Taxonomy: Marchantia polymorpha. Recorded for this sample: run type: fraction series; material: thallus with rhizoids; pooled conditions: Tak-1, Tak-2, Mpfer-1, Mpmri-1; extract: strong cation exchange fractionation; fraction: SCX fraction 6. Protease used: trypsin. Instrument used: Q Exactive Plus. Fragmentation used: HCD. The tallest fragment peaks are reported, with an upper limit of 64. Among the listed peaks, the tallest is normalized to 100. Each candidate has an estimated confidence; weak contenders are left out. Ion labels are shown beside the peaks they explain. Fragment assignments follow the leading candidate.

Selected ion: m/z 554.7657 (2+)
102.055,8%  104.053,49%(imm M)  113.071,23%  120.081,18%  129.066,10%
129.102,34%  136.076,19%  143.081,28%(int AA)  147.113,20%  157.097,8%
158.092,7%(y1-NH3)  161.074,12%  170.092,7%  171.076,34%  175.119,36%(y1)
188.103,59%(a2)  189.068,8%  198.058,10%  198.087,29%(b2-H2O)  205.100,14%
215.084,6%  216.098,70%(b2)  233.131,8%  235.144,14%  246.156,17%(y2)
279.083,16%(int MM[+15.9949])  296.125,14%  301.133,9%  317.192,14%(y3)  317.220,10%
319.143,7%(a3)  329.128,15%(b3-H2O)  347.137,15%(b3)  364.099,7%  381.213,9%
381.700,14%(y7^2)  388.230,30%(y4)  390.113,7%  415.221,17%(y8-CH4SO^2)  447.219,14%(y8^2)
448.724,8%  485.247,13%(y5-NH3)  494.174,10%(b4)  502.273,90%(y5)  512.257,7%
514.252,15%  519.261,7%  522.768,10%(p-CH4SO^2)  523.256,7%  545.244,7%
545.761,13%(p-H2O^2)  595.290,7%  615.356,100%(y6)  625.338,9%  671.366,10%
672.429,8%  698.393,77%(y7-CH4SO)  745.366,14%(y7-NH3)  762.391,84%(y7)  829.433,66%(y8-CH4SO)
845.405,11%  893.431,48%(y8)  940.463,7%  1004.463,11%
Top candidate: NTMM[+15.9949]INAAAR
Assignment confidence: 99%
PTMs: oxidation on M4
Monoisotopic mass: 1107.5165 Da
Precursor error: +0.3 ppm
Intensity explained: 69%
Cleavages seen: 8 of 9